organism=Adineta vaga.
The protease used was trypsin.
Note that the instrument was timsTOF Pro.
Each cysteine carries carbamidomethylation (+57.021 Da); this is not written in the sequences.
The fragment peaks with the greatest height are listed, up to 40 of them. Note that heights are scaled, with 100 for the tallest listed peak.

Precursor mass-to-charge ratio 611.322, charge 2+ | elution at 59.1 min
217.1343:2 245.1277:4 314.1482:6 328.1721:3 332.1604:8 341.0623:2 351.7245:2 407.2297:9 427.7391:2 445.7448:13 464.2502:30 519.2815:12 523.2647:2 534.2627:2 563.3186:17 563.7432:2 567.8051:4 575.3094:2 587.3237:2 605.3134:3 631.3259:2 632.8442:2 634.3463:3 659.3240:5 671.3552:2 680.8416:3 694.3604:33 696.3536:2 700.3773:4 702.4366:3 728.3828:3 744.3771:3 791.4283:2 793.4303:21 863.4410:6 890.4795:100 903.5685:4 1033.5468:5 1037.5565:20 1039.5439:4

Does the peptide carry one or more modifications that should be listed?
Nope.

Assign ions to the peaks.
int PF-28 217.1343, int PF 245.1277, b3-18 314.1482, int PVM 328.1721, b3 332.1604, y3 407.2297, y8^2 445.7448, y4 464.2502, y9^2 519.2815, y5 563.3186, y10^2 567.8051, a6 631.3259, b6 659.3240, int PFPVMV 671.3552, y6 694.3604, y7 793.4303, y8 890.4795, y9 1037.5565

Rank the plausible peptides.
SPFPVMVGPYK
Match confidence: 0.99
Competing matches: none

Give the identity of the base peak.
m/z 890.4795 is identified as y8, representing the last 8 residues (PVMVGPYK), charge 1+.

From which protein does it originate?
Calponin-homology (CH) domain-containing protein (EDS130_LOCUS9179, A0A813YTV1, Adineta ricciae), residues 587 to 597 (not unique: other genes encoding it, 10).